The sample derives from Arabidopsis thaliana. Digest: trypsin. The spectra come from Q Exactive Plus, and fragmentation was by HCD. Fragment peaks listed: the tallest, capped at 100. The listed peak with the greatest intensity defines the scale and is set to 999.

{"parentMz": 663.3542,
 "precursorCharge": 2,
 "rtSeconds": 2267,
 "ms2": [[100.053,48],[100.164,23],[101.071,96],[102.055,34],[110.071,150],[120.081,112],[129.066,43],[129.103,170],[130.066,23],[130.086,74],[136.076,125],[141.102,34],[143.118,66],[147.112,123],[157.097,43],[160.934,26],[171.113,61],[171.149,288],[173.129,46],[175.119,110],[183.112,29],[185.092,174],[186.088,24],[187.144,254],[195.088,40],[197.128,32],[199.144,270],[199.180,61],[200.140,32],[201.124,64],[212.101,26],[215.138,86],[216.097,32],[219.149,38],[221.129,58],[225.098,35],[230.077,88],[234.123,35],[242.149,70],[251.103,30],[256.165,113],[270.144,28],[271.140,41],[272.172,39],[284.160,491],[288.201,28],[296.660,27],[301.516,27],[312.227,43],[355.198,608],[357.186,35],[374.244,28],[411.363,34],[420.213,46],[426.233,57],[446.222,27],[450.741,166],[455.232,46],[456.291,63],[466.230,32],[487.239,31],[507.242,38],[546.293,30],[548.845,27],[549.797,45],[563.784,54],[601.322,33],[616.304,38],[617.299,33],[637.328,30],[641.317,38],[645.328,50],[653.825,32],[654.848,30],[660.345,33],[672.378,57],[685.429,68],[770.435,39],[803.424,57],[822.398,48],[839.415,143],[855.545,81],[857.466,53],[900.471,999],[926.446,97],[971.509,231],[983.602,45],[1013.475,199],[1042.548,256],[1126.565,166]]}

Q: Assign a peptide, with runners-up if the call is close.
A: [+42.0106]-AAVAAPMASK[+114.0429]PR, probability 99%

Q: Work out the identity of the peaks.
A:
- 900.471: y7
- 355.198: b4
- 284.160: b3
- 1042.548: y9
- 971.509: y8
- 185.092: b2
- 450.741: y7²⁺
- 256.165: a3
- 175.119: y1
- 242.149: internal AVA
- 143.118: internal AV-CO
- 171.113: internal AV
- 426.233: b5
- 672.378: y5
- 803.424: y6
- 157.097: a2
- 272.172: y2

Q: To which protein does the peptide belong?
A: T-complex protein 1 subunit delta (CCT4, Q9LV21), residues 2 to 13.

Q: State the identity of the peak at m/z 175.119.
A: The ion y1 gives the peak at m/z 175.119; it corresponds to the last residue (R), charge 1+.

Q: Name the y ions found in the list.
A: y1, y2, y5, y6, y7, y8 and y9.

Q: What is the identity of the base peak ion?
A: It is y7 at m/z 900.471: the last 7 residues (PMASKPR), charge 1+.